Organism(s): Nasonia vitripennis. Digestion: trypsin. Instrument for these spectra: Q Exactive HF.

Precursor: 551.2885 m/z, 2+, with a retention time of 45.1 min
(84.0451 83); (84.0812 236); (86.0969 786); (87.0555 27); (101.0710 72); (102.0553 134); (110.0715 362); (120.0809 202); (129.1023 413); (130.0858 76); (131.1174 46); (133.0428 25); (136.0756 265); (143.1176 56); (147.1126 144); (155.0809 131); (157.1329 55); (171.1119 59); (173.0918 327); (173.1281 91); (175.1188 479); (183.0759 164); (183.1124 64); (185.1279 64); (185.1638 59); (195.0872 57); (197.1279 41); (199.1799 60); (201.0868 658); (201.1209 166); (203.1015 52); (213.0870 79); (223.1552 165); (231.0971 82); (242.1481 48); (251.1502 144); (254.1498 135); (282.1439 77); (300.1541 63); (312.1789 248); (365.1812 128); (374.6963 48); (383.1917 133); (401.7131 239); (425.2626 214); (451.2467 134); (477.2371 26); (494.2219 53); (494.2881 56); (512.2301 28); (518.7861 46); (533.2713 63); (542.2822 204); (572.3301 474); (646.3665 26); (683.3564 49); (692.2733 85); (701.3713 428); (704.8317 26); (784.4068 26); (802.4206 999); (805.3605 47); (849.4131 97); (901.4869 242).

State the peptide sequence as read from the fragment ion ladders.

Precursor: m/z 551.2885; charge: 2+; neutral mass: 1100.562 Da.

From the C-terminus, the y series, with water plus one proton (19.018) as its origin:
y1 175.1188: +156.1010 = R
y2 312.1789: +137.0601 = H
y3 425.2626: +113.0837 = L/I
y4 572.3301: +147.0675 = F
y5 701.3713: +129.0412 = E
y6 802.4206: +101.0493 = T
y7 901.4869: +99.0663 = V
From the last y ion to the whole peptide (MH+): 200.08 = a gap consistent with A + E

b-ion ladder, read starting at the N-terminus, from a single proton (1.007):
b2 201.0868: +200.0795 = a gap consistent with A + E
b3 300.1541: +99.0673 = V

So far the sequence reads <200.0795>VTEFLHR, with masses in place of the unread parts. Each L may be isoleucine.

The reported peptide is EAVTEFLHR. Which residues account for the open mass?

Gap 200.0795 -> EA (200.080)
Total: 1100.561 Da calculated, 1100.562 Da from the precursor.

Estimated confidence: 99%
Interpreted peaks:
mz,ion
84.05,Imm-E-18
86.10,Imm-L/I
102.06,a1
110.07,Imm-H
120.08,Imm-F
143.12,int AV-28
171.11,int AV
173.09,a2
175.12,y1
183.08,b2-18
201.09,b2
203.10,int TE-28
213.09,int TE-18
223.16,int LH-28
231.10,int TE
251.15,int LH
282.14,b3-18
300.15,b3
312.18,y2
383.19,b4-18
401.71,y6^2
425.26,y3
451.25,y7^2
477.24,int VTEF
512.23,b5-18
542.28,p-18^2
572.33,y4
683.36,y5-18
701.37,y5
784.41,y6-18
802.42,y6
901.49,y7